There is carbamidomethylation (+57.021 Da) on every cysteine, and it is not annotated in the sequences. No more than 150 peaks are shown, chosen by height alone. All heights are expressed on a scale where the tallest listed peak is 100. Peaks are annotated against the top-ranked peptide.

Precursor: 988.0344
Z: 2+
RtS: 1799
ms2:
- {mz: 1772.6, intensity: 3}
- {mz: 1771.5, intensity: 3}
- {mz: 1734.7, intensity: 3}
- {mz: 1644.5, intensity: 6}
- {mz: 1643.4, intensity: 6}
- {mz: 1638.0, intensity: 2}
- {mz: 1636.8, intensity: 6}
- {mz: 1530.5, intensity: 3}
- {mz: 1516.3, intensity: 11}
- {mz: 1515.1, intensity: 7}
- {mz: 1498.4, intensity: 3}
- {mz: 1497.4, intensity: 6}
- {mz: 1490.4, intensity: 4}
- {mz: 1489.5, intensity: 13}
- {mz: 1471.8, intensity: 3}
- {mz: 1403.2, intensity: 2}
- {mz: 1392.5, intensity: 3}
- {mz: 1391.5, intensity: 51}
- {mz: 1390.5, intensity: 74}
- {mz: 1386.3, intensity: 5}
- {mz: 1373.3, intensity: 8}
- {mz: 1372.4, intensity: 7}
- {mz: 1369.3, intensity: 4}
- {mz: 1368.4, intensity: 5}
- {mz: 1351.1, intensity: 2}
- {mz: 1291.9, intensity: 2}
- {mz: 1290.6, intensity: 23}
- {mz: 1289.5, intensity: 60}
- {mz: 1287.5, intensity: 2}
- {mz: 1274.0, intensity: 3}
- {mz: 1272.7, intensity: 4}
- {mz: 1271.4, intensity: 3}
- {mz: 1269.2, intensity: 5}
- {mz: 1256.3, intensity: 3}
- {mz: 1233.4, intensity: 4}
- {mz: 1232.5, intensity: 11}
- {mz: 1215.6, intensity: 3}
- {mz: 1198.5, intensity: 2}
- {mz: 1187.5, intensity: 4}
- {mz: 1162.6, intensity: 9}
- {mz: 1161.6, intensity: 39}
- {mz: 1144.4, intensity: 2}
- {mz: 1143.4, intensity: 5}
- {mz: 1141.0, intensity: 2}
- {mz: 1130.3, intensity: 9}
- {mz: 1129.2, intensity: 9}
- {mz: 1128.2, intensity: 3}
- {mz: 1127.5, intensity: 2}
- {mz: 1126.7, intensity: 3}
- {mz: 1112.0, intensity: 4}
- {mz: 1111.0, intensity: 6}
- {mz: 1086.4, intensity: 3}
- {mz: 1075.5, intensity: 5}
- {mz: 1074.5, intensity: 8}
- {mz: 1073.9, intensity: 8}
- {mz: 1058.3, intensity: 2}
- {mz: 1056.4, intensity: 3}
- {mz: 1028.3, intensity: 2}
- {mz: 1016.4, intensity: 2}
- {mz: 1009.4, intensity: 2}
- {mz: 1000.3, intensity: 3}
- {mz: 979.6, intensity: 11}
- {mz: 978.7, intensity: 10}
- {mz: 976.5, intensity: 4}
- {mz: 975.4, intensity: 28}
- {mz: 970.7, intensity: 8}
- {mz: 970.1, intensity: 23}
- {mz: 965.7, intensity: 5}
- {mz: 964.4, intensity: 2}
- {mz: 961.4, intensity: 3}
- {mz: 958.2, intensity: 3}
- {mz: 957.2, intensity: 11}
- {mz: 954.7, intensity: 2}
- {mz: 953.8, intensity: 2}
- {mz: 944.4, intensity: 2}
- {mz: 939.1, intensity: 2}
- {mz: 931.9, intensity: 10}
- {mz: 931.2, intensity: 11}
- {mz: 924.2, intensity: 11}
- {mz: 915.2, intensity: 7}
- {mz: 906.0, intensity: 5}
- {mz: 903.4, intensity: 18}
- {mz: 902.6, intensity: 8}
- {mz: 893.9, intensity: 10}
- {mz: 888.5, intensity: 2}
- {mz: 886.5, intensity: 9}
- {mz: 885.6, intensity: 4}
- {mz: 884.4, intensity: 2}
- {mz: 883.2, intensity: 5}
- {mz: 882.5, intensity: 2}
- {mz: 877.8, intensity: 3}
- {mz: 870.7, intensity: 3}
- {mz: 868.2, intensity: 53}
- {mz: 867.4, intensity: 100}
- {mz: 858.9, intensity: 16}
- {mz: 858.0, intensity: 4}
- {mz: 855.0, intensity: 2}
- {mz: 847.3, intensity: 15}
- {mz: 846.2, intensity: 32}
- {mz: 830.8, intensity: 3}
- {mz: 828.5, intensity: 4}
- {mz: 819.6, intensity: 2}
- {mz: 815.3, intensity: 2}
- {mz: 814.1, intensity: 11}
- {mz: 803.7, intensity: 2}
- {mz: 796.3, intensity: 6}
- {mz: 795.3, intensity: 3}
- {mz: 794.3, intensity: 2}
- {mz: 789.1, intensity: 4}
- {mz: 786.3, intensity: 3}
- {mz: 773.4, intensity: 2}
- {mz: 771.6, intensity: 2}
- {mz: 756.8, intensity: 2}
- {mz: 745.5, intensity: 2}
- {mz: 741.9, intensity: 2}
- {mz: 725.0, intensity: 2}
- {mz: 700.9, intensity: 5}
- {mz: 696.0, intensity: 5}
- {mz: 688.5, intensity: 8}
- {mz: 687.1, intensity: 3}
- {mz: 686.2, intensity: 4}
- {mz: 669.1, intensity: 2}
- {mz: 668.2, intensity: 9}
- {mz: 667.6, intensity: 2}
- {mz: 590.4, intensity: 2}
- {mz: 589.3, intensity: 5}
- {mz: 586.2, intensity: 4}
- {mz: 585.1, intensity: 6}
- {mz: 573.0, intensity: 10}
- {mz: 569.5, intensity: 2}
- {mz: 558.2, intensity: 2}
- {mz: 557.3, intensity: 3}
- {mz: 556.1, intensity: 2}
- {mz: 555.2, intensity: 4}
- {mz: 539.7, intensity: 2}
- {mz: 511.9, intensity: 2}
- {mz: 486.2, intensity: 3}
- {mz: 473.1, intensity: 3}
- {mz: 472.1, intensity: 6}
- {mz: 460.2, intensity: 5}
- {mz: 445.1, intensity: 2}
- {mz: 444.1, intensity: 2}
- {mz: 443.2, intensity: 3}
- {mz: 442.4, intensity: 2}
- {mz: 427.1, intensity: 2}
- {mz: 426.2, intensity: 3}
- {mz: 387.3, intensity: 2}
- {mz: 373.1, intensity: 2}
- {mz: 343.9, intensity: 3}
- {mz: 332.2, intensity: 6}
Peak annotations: y4 (460.2) | y5 +E (589.3) | y7 +TV (789.1) | y8 +G (846.2) | y9 +E (975.4) | y10 +V (1074.5) | y11 +S (1161.6) | y12 +A (1232.5) | y13 +G (1289.5) | y14 +T (1390.5) | y15 +V (1489.5) | y16 +F (1636.8) | y17^2 +P (867.4) | y18^2 +A (903.4) | y19^2 +G (931.2) | b5 (486.2) | b6 +V (585.1) | b7 +T (686.2) | b9 +GA (814.1) | b11 +SV (1000.3) | b12 +E (1129.2) | b14 +GT (1287.5) | b18^2 (886.5) | y10-H2O (1056.4) | y11-H2O (1143.4) | y13-H2O (1271.4) | y18-H2O^2 (893.9) | b7-H2O (668.2) | b9-H2O (796.3) | b10-H2O (883.2) | a9 (786.3) | prec-H2O^2 (978.7) | y5 isotope (590.4) | b7-H2O isotope (669.1) | b9 isotope (815.3) | y8 isotope (847.3) | b10-H2O isotope (884.4) | y9 isotope (976.5) | y10 isotope (1075.5) | y11 isotope (1162.6) | y12 isotope (1233.4) | y13 isotope (1290.6) | y14 isotope (1391.5) | y15 isotope (1490.4)
Peptide: IGAPFVTGASVEGTVEKQGK (confidence 0.99)
Elemental formula: C87H143N23O29
Error: +6.1 ppm
Matched intensity: 56%
Bond coverage: 17 of 19
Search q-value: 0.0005
Protein: Large ribosomal subunit protein bL21 (rplU, A0A2T5IR67)
Position in protein: 48-67
Taxon: Trichococcus patagoniensis
Observed mass: 1974.054 Da

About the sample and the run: The sample was prepared from Trichococcus patagoniensis. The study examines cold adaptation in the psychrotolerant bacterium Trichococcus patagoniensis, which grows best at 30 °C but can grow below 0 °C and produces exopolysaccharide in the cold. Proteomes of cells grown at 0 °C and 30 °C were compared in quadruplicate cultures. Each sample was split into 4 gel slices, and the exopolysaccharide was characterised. Protein cleavage by trypsin. Mass spectrometer LTQ Orbitrap, fragmentation CID. The fragment scans are low resolution (about ±0.5 m/z).